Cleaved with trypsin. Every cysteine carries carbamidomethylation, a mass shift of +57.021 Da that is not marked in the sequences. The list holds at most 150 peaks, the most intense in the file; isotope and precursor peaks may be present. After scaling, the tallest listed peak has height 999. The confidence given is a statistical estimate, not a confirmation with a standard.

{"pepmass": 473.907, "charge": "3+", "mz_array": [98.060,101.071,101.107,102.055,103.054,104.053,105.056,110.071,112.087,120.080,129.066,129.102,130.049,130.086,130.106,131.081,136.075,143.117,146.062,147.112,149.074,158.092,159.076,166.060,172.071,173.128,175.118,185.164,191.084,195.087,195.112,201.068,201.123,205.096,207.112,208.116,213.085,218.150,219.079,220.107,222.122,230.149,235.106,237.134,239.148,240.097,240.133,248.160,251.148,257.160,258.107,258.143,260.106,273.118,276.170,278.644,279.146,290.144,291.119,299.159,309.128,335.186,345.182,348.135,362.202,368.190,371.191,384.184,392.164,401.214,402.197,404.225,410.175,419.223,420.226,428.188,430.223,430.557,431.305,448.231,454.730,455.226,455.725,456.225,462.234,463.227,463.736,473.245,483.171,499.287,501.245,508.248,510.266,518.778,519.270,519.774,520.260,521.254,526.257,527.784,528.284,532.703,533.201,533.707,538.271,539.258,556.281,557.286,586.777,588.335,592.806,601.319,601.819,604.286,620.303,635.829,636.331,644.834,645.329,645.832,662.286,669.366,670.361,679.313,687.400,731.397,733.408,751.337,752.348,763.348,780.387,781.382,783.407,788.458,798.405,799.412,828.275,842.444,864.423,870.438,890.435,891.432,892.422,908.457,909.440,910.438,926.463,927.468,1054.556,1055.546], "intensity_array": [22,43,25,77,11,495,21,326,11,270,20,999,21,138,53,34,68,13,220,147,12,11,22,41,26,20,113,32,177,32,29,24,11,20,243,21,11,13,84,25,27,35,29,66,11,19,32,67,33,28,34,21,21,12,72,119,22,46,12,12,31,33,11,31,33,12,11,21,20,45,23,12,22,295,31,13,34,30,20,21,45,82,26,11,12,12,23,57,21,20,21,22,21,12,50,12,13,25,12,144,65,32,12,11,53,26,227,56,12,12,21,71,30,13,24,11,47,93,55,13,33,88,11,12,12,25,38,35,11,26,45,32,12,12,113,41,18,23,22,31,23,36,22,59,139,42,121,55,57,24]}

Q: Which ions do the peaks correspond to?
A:
m/z 147.112: y1+ +K
m/z 248.160: y2+ +T
m/z 362.202: y3+ +N
m/z 419.223: y4+ +G
m/z 556.281: y5+ +H
m/z 278.644: y5++
m/z 669.366: y6+ +L
m/z 335.186: y6++
m/z 798.405: y7+ +E
m/z 926.463: y8+ +Q
m/z 463.736: y8++
m/z 1054.556: y9+ +K
m/z 527.784: y9++
m/z 601.319: y10++ +F
m/z 644.834: y11++ +S
m/z 430.223: y11+++
m/z 219.079: b2+ +MS
m/z 751.337: b6+
m/z 864.423: b7+ +L
m/z 501.245: b8++ +H
m/z 586.777: b10++ +GN
m/z 129.102: y1-H2O+
m/z 130.086: y1-NH3+
m/z 230.149: y2-H2O+
m/z 401.214: y4-H2O+
m/z 402.197: y4-NH3+
m/z 538.271: y5-H2O+
m/z 539.258: y5-NH3+
m/z 908.457: y8-H2O+
m/z 909.440: y8-NH3+
m/z 454.730: y8-H2O++
m/z 455.226: y8-NH3++
m/z 518.778: y9-H2O++
m/z 519.270: y9-NH3++
m/z 592.806: y10-NH3++
m/z 635.829: y11-H2O++
m/z 201.068: b2-H2O+
m/z 348.135: b3-H2O+
m/z 604.286: b5-H2O+
m/z 191.084: a2+
m/z 172.071: int. GN
m/z 195.087: int. HG
m/z 207.112: int. SF-CO
m/z 235.106: int. SF
m/z 240.097: int. QE-H2O
m/z 251.148: int. LH
m/z 257.160: int. KQ
m/z 258.107: int. QE
m/z 273.118: int. GNT
m/z 276.170: int. FK
m/z 309.128: int. HGN
m/z 371.191: int. QEL
m/z 404.225: int. FKQ
m/z 410.175: int. HGNT
m/z 499.287: int. KQEL
m/z 508.248: int. QELH
m/z 101.071: imm Q
m/z 101.107: imm K
m/z 102.055: imm E
m/z 104.053: imm M
m/z 110.071: imm H
m/z 120.080: imm F
m/z 105.056: imm M iso1
m/z 130.106: y1-H2O+ iso1
m/z 208.116: int. SF-CO iso1
m/z 279.146: y5++ iso1
m/z 420.226: y4+ iso1
m/z 430.557: y11+++ iso1
m/z 455.725: y8-NH3++ iso1
m/z 456.225: y8-NH3++ iso2
m/z 519.774: y9-NH3++ iso1
m/z 528.284: y9++ iso1
m/z 557.286: y5+ iso1
m/z 601.819: y10++ iso1
m/z 799.412: y7+ iso1
m/z 910.438: y8-NH3+ iso1
m/z 927.468: y8+ iso1

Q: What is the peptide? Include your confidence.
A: MSFKQELHGNTK (very high, 99%)